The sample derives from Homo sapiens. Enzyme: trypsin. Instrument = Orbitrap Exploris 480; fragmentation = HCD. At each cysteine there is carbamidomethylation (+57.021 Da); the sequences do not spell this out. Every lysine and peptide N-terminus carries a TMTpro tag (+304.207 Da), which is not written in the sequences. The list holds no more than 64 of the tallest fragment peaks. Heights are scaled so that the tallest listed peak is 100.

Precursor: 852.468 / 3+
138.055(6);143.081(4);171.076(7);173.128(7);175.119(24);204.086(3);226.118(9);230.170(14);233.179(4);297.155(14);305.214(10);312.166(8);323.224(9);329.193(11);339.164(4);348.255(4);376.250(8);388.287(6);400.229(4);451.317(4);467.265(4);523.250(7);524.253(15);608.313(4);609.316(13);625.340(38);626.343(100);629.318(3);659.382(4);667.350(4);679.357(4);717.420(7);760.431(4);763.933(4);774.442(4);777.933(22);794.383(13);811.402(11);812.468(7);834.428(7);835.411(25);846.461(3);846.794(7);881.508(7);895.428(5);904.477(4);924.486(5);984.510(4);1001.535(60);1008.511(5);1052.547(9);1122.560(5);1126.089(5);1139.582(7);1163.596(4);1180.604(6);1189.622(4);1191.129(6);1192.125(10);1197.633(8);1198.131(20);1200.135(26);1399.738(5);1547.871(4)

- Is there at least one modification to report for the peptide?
  Nope.

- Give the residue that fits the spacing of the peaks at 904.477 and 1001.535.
  The peaks are 97.058 apart, matching proline (P) with residue mass 97.053.

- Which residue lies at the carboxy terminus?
  Arginine, R.

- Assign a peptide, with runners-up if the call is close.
  ASSEDTLNKPGSTAASGVVR
P(correct): 99%

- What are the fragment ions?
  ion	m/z
y1	175.12
cleaved tag	305.21
a1	348.26
b1	376.25
y7	659.38
b4	679.36
y12^2	717.42
y8	760.43
y13^2	774.44
b9^2	777.93
b5	794.38
p-H2O^3	846.46
p-NH3^3	846.79
y15^2	881.51
b6	895.43
y10	904.48
y11-NH3	984.51
y11	1001.54
b7	1008.51
b8	1122.56
b19^2	1191.13
y13	1547.87

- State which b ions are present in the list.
  b1, b4, b5, b6, b7, b8, b9 and b19.

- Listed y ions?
  y1, y7, y8, y10, y11, y12, y13 and y15.

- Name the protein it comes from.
  Cytospin-B (SPECC1, Q5M775), residues 53 to 72.

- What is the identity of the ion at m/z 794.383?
  The ion b5 accounts for m/z 794.383: the first 5 residues (ASSED), charge 1+.